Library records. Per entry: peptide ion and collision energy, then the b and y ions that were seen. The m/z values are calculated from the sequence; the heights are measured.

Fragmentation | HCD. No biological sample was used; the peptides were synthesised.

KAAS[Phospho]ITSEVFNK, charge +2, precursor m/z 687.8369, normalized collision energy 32
261.156 = 100 "y2" | 147.113 = 74 "y1" | 824.415 = 66 "y7" | 408.224 = 57 "y3"
507.293 = 34 "y4" | 723.367 = 26 "y6" | 868.381 = 26 "b8" | 200.139 = 21 "b2"
967.450 = 21 "b9" | 937.499 = 19 "y8" | 1114.518 = 15 "b10"

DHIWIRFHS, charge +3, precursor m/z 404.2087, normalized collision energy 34
253.093 = 100 "b2" | 106.050 = 35 "y1" | 411.224 = 19 "b6++" | 423.224 = 18 "y6++"
659.362 = 14 "y5" | 479.767 = 13 "y7++" | 845.442 = 12 "y6" | 243.109 = 8 "y2"
546.278 = 6 "y4" | 484.759 = 5 "b7++" | 390.177 = 3 "y3" | 552.257 = 2 "b4"
821.442 = 1 "b6"

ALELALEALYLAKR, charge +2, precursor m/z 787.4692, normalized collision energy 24
498.292 = 100 "b5" | 695.409 = 99 "y12++" | 314.171 = 85 "b3" | 963.562 = 74 "y8"
834.520 = 73 "y7" | 630.887 = 65 "y11++" | 1076.646 = 65 "y9" | 650.398 = 64 "y5"
427.255 = 51 "b4" | 763.482 = 50 "y6" | 1147.683 = 48 "y10" | 611.376 = 47 "b6"
185.128 = 42 "b2" | 374.251 = 36 "y3" | 811.456 = 36 "b8" | 175.119 = 35 "y1"
487.335 = 35 "y4" | 740.419 = 29 "b7" | 574.345 = 28 "y10++" | 303.214 = 23 "y2"
924.540 = 19 "b9" | 751.951 = 14 "y13++" | 1260.767 = 14 "y11" | 538.827 = 9 "y9++"
1087.603 = 9 "b10" | 1389.810 = 7 "y12" | 1271.725 = 5 "b12"

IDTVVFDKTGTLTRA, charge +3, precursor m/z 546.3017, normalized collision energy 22
604.835 = 100 "y11++" | 704.893 = 85 "y13++" | 762.407 = 54 "y14++" | 555.301 = 50 "y10++"
429.234 = 31 "b4" | 229.118 = 29 "b2" | 654.370 = 28 "y12++" | 330.166 = 11 "b3"
481.767 = 8 "y9++" | 528.303 = 7 "b5" | 618.357 = 5 "y6" | 460.288 = 3 "y4"
347.204 = 2 "y3" | 561.336 = 2 "y5"

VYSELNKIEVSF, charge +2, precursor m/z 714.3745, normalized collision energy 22
253.118 = 100 "y2" | 1175.631 = 78 "b10" | 1165.610 = 57 "y10" | 1076.562 = 52 "b9"
263.139 = 31 "b2" | 631.835 = 30 "b11++" | 166.086 = 24 "y1" | 588.319 = 22 "b10++"
836.451 = 20 "y7" | 538.785 = 19 "b9++" | 947.520 = 19 "b8" | 949.535 = 16 "y8"
352.187 = 15 "y3" | 1078.578 = 9 "y9" | 1262.663 = 9 "b11" | 592.298 = 8 "b5"
706.341 = 8 "b6" | 350.171 = 7 "b3" | 834.436 = 7 "b7" | 664.840 = 6 "y11++"
722.408 = 6 "y6" | 479.214 = 5 "b4" | 481.229 = 5 "y4" | 583.309 = 5 "y10++"
594.313 = 3 "y5" | 474.263 = 2 "b8++" | 1328.673 = 2 "y11"

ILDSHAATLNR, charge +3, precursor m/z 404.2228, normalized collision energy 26
549.289 = 100 "y10++" | 492.746 = 73 "y9++" | 645.368 = 30 "y6" | 574.331 = 23 "y5"
391.717 = 21 "y7++" | 435.233 = 21 "y8++" | 175.119 = 10 "y1" | 503.294 = 9 "y4"
289.162 = 8 "y2" | 402.246 = 8 "y3" | 227.175 = 5 "b2" | 566.293 = 2 "b5"

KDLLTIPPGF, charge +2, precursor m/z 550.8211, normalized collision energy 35
417.213 = 100 "y4" | 320.160 = 37 "y3" | 684.429 = 23 "b6" | 166.086 = 11 "y1"
357.213 = 8 "b3" | 571.345 = 7 "b5" | 244.129 = 6 "b2" | 470.297 = 6 "b4"
223.108 = 2 "y2" | 781.482 = 2 "b7" | 530.297 = 1 "y5" | 935.556 = 1 "b9"

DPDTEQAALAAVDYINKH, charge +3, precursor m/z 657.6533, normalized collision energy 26
879.936 = 100 "y16++" | 771.899 = 94 "y14++" | 822.423 = 90 "y15++" | 707.378 = 88 "y13++"
328.114 = 81 "b3" | 643.349 = 72 "y12++" | 789.389 = 62 "y6" | 213.087 = 57 "b2"
429.162 = 44 "b4" | 828.337 = 44 "b8" | 156.077 = 38 "y1" | 607.830 = 38 "y11++"
959.495 = 36 "y8" | 888.457 = 35 "y7" | 515.769 = 33 "y9++" | 674.362 = 29 "y5"
1030.532 = 29 "y9" | 444.732 = 28 "y7++" | 480.251 = 26 "y8++" | 572.311 = 24 "y10++"
757.300 = 21 "b7" | 941.421 = 21 "b9" | 337.685 = 19 "y5++" | 398.215 = 19 "y3"
558.204 = 18 "b5" | 511.299 = 17 "y4" | 1012.458 = 17 "b10" | 395.198 = 14 "y6++"
686.263 = 14 "b6" | 1143.616 = 14 "y10" | 1083.495 = 12 "b11" | 284.172 = 6 "y2"
1214.653 = 6 "y11" | 1182.564 = 3 "b12" | 928.463 = 1 "y17++" | 1285.690 = 1 "y12"

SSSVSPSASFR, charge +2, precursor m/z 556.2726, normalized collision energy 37
751.373 = 100 "y7" | 664.341 = 92 "y6" | 937.474 = 21 "y9" | 850.442 = 19 "y8"
567.289 = 17 "y5" | 332.674 = 14 "y6++" | 175.071 = 13 "b2" | 175.119 = 10 "y1"
409.219 = 7 "y3" | 480.257 = 7 "y4" | 262.103 = 6 "b3" | 376.190 = 4 "y7++"
322.187 = 3 "y2" | 361.172 = 2 "b4" | 448.204 = 2 "b5"

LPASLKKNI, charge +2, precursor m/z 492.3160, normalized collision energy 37
435.774 = 100 "y8++" | 773.488 = 54 "y7" | 702.451 = 49 "y6" | 374.240 = 44 "y3"
502.335 = 35 "y4" | 211.144 = 24 "b2" | 369.213 = 20 "b4" | 426.769 = 20 "b8++"
870.541 = 20 "y8" | 246.145 = 13 "y2" | 615.419 = 12 "y5" | 387.248 = 11 "y7++"
132.102 = 8 "y1" | 282.181 = 6 "b3" | 351.729 = 6 "y6++" | 610.392 = 2 "b6"
852.530 = 2 "b8"

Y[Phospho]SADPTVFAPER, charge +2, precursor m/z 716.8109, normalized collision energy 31
916.489 = 100 "y8" | 619.320 = 55 "y5" | 401.214 = 30 "y3" | 472.251 = 27 "y4"
331.069 = 16 "b2" | 718.388 = 16 "y6" | 1031.516 = 16 "y9" | 458.748 = 15 "y8++"
517.133 = 12 "b4" | 819.436 = 12 "y7" | 175.119 = 8 "y1" | 1102.553 = 7 "y10"
402.106 = 5 "b3" | 814.302 = 5 "b7" | 961.370 = 2 "b8" | 614.186 = 1 "b5"
715.233 = 1 "b6" | 1189.585 = 1 "y11"

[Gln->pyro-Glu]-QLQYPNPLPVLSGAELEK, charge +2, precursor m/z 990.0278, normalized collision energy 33
353.182 = 100 "b3" | 1042.578 = 60 "y10" | 1252.715 = 28 "y12" | 1463.810 = 21 "y14"
516.245 = 15 "b4" | 733.373 = 12 "y7" | 225.123 = 10 "b2" | 846.457 = 10 "y8"
646.341 = 7 "y6" | 147.113 = 5 "y1" | 521.793 = 5 "y10++" | 389.239 = 4 "y3"
518.282 = 4 "y4" | 732.409 = 4 "y14++" | 1366.758 = 4 "y13" | 276.155 = 3 "y2"
813.940 = 3 "y15++" | 945.525 = 3 "y9" | 1155.662 = 3 "y11" | 589.319 = 2 "y5"
727.341 = 2 "b6" | 824.394 = 2 "b7" | 578.335 = 1 "y11++" | 626.861 = 1 "y12++"